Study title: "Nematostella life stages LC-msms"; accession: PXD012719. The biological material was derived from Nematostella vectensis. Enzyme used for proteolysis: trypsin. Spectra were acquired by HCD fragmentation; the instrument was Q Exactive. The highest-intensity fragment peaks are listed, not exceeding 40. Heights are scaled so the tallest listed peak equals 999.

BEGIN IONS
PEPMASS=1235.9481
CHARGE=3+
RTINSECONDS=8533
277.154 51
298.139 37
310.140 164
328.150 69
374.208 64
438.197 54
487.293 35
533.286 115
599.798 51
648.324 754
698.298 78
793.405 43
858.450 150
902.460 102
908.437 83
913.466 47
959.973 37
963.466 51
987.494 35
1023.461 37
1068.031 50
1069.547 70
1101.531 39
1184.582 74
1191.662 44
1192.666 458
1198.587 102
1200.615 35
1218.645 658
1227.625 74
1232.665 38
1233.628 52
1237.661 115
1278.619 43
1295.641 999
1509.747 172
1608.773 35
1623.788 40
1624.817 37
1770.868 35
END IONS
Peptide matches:
1) IYPLPEAEGVDPDLPETVFTNLPPNEPIDC(cam)VVR: firm, 99%
Modified residues: carbamidomethylation on C30; Elemental formula: C167H257N39O54S; Monoisotopic mass: 3704.8284 Da; Mass error: -1.6 ppm; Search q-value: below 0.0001; Neutral mass: 3704.822 Da; Residues whose order the peaks leave open: I1-Y2, P5-E8, G9-V10, P12-L14, P15-V18, F19-L22, P27-D29, C30-R33
Matched peaks:
- y(4), 533.286
- y(7), 858.450
- y(8), 987.494
- y(9), 1101.531
- y(10), 1198.587
- y(10)²⁺, 599.798
- y(11), 1295.641
- y(15), 1770.868
- b(2), 277.154
- b(3), 374.208
- b(4), 487.293
- b(8), 913.466
- b(10), 1069.547
- b(11), 1184.582
- b(14), 1509.747
- y(11)-NH3, 1278.619
- internal PEA, 298.139
- internal PET-H2O, 310.140
- internal PET, 328.150
- internal PPNE, 438.197